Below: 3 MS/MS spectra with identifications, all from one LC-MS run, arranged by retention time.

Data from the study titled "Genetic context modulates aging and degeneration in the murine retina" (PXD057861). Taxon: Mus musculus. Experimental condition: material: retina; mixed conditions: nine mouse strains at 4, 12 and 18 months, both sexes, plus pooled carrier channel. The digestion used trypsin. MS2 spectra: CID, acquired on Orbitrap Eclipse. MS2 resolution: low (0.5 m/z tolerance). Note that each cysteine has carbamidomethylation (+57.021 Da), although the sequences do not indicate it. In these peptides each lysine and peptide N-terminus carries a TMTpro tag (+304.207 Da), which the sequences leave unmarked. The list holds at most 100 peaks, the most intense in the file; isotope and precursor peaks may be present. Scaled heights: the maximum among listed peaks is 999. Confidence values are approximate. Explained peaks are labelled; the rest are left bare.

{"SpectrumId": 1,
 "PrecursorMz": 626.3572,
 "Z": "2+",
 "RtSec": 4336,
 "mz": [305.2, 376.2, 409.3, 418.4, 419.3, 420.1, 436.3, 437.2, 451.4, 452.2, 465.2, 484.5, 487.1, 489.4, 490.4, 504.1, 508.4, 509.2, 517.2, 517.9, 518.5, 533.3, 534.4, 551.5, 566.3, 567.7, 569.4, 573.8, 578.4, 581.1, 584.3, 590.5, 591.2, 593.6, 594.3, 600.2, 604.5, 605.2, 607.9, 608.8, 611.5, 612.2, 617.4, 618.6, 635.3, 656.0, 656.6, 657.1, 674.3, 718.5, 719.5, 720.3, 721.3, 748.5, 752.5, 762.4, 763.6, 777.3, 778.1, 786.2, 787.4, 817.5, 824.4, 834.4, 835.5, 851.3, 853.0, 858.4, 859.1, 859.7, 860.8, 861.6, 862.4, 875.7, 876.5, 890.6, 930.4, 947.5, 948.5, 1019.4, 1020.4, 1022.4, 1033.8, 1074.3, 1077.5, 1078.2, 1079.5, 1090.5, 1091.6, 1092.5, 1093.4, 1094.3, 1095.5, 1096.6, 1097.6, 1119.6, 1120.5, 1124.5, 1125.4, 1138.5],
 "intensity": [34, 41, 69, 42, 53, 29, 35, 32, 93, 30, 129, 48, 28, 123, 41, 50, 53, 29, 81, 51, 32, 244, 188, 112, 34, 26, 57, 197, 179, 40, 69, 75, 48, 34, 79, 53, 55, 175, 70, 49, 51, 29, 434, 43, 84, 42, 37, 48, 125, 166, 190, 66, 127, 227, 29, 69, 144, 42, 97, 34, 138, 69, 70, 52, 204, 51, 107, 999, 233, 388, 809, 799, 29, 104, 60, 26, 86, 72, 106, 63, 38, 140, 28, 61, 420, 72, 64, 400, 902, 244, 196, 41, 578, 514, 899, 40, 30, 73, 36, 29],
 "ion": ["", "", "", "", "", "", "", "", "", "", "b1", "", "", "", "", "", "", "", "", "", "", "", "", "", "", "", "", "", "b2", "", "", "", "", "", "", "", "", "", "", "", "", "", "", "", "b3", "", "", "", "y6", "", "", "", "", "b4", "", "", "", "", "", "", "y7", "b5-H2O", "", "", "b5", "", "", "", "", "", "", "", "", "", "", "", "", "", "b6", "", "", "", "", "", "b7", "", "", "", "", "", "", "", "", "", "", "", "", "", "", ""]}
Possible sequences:
1. CLGISLER (90%)
Monoisotopic mass: 1250.6977 Da; Backbone bonds with an ion: 7 of 7; Order not fixed by the main ion series: none

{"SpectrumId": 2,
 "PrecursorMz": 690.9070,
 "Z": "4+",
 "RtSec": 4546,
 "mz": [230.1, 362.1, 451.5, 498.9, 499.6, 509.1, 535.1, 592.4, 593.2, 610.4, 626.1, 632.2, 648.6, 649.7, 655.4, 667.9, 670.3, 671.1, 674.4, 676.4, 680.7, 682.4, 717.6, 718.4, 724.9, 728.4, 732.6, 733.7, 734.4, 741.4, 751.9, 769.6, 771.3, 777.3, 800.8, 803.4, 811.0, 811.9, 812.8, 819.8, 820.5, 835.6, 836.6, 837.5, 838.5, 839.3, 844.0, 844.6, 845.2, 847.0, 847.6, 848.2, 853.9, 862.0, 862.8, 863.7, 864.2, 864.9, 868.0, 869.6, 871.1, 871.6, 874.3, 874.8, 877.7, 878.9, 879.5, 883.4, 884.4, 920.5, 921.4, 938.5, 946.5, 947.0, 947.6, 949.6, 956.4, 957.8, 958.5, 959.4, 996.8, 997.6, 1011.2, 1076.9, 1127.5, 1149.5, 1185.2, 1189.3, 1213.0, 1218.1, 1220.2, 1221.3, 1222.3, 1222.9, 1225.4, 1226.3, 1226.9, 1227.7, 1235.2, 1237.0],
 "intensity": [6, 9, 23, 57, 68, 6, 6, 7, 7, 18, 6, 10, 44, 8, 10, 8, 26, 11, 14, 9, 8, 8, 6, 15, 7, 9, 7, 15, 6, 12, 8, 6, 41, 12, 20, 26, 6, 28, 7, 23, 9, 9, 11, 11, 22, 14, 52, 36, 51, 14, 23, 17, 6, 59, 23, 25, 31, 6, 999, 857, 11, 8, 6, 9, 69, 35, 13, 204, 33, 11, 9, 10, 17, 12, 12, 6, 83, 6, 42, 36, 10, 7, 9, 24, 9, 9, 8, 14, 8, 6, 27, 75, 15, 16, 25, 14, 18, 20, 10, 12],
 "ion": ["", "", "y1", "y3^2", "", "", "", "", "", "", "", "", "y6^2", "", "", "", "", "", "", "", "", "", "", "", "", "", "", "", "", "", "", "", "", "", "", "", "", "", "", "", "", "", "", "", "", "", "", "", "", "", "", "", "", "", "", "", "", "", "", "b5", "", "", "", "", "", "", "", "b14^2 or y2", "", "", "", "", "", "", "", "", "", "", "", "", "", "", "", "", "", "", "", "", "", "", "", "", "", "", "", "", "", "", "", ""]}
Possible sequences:
1. GFTMQQAAGLRPSDLKK (99%)
Monoisotopic mass: 2759.5938 Da; Backbone bonds with an ion: 4 of 16; Order not fixed by the main ion series: G1-Q5, Q6-R11, P12-D14, L15-K16

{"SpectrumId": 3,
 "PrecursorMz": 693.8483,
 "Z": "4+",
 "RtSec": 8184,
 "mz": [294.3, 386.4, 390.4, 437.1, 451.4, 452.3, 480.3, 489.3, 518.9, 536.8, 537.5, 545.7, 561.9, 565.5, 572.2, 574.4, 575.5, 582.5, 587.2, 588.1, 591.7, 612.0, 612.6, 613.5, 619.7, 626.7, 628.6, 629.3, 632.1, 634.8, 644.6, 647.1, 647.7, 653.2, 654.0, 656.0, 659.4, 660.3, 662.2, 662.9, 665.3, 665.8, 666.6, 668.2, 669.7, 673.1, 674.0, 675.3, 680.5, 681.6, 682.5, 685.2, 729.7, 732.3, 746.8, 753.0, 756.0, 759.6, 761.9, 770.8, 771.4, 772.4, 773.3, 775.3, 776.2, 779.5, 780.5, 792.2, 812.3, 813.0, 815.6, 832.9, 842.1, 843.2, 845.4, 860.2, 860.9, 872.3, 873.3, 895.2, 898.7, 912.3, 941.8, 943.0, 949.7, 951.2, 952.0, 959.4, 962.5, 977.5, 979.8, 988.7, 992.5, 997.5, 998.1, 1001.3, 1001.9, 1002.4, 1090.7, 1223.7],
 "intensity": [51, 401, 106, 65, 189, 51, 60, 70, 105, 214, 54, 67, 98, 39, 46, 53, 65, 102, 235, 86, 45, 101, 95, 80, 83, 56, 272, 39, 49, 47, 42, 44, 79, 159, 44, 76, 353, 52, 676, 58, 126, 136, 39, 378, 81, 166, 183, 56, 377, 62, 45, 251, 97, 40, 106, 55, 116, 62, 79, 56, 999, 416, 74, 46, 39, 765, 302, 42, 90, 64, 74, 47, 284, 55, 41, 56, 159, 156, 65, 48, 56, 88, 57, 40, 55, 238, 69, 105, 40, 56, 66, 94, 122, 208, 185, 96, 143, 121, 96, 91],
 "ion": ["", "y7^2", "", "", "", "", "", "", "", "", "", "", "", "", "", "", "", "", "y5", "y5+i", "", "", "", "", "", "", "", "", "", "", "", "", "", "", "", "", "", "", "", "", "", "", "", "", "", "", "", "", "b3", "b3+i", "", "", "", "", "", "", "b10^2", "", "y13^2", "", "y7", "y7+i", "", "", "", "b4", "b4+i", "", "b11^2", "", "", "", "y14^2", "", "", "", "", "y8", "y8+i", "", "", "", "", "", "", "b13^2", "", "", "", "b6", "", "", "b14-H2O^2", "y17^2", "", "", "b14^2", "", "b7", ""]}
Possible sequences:
1. FIDVPTLCEMLNYTPSPSNNR (99%)
Monoisotopic mass: 2771.3583 Da; Backbone bonds with an ion: 10 of 20; Order not fixed by the main ion series: F1-D3, P5-T6, E9-M10, N12-Y13, P15-S16, P17-R21